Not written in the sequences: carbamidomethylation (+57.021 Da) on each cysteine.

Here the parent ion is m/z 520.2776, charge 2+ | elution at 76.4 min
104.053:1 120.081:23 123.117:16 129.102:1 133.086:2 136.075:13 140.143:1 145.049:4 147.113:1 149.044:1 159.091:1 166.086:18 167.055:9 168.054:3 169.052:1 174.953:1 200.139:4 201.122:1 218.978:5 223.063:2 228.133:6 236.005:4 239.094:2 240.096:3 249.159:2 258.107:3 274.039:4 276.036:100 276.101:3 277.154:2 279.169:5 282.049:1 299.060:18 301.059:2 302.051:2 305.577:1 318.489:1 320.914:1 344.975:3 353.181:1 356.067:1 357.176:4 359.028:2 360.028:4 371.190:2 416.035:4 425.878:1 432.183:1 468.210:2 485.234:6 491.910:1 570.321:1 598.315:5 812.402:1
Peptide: NLEQIYLF (prob. 0.99)
Chemical formula: C50H74N10O14
Bond coverage: 6 of 7
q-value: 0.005
From protein: Small ribosomal subunit protein uS5 (LOC116291172, A0A6P8HCJ6)
Residues: 61-68
Measured neutral mass: 1038.541 Da
Order taken from the database: N1-L2
Peak annotations: 166.086 -> y1, 279.169 -> y2, 228.133 -> b2, 357.176 -> b3, 485.234 -> b4, 598.315 -> b5, 468.210 -> b4-NH3, 200.139 -> a2, 570.321 -> a5, 353.181 -> internal LEQ-H2O, 371.190 -> internal LEQ, 120.081 -> imm. F, 136.075 -> imm. Y

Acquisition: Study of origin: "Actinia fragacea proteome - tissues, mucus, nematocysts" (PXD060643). The sample originates from Actinia fragacea. Conditions of this sample: material: nematocysts; extract: SDT buffer protein extract, trypsin digest. enzyme=trypsin. For these measurements the instrument was Q Exactive HF.